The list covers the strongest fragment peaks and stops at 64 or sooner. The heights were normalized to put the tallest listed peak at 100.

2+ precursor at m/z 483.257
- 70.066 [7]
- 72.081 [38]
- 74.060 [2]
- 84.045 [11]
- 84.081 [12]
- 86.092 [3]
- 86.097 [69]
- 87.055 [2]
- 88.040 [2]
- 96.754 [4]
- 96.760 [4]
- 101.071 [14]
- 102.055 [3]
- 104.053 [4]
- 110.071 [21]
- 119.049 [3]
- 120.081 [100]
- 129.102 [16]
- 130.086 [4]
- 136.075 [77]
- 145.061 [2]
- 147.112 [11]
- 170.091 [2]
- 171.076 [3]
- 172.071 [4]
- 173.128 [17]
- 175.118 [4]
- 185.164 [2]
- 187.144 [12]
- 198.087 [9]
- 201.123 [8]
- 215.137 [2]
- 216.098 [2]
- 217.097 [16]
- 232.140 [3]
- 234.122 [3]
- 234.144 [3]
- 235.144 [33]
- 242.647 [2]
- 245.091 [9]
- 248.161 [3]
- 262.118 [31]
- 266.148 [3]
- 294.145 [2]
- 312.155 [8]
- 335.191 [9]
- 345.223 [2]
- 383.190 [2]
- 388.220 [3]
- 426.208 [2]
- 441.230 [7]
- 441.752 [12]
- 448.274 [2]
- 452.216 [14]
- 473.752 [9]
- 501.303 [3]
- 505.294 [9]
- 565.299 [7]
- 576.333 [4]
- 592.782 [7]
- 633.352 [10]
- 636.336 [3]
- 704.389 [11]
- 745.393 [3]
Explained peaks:
| m/z | ion |
|---|---|
| 74.060 | immonium T |
| 84.081 | immonium K-NH3 |
| 86.097 | immonium L/I |
| 87.055 | immonium N |
| 120.081 | immonium F |
| 129.102 | y1-H2O |
| 130.086 | y1-NH3 |
| 147.112 | y1 |
| 234.122 | a2 |
| 234.144 | y2 |
| 245.091 | b2-NH3 |
| 262.118 | b2 |
| 335.191 | y3 |
| 448.274 | y4 |
| 505.294 | y5 |
| 576.333 | y6 |
| 633.352 | y7 |
| 704.389 | y8 |
Call: FNAGAGLTSK, 99%
PTMs: none
Theoretical neutral mass: 964.4978 Da
Backbone bonds with an ion: 8 of 9
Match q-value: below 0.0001
Source protein: Obg-like ATPase 1 (TRIADDRAFT_30808, B3S896)
Position in protein: 375-384
Measured neutral mass: 964.499 Da

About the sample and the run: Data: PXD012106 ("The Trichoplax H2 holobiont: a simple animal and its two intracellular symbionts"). Taxonomy: Trichoplax sp. H2. Sample details: material: whole animals. Digestion: trypsin. Spectra were recorded on Q Exactive using HCD fragmentation.